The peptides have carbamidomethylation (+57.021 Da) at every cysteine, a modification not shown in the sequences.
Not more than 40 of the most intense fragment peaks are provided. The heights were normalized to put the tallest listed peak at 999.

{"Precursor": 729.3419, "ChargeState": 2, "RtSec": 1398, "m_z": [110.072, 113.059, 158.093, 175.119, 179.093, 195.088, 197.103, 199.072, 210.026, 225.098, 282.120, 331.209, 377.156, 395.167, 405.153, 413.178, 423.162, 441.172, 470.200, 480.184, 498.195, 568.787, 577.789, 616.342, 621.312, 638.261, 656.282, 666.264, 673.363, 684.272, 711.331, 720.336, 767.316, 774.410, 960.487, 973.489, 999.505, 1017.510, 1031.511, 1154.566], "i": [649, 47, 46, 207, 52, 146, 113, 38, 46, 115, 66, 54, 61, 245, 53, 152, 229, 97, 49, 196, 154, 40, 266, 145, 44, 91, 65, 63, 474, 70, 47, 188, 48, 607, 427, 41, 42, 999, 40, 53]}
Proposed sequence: ESSHGWTGPSTGVR, 99%
Molecular formula: C61H92N20O22
Calculated mass: 1456.6695 Da
Protein match: Filaggrin (FLG, P20930)
Species: Homo sapiens
Peak assignments: H immonium 110.072, y1-NH3 158.093, y1 175.119, internal HG 195.088, internal SH-CO 197.103, b2-H2O 199.072, internal SH 225.098, internal SHG 282.120, y3 331.209, a4 413.178, b4-H2O 423.162, b4 441.172, b9 2+ 470.200, b5-H2O 480.184, b5 498.195, y11-H2O 2+ 568.787, y11 2+ 577.789, y6 616.342, a6 656.282, b6-H2O 666.264, y7 673.363, b6 684.272, prec-H2O 2+ 720.336, b7-H2O 767.316, y8 774.410, y9 960.487, y10-H2O 999.505, y10 1017.510, y11 1154.566

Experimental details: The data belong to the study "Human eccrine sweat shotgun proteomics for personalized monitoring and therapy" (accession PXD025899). The biological material was derived from Homo sapiens. Acetonitrile protein precipitation, DTT/iodoacetamide, two-step trypsin digestion, C18 ZipTip desalting, MassPREP digest standard spike; nanoLC M-Class HSS T3 C18 180 min gradient, Q Exactive Plus, positive DDA top10; pooled libraries in split m/z ranges. Sample conditions: run type: pooled QC. Digestion of the proteins employed trypsin. Which instrument and fragmentation? Q Exactive Plus and HCD.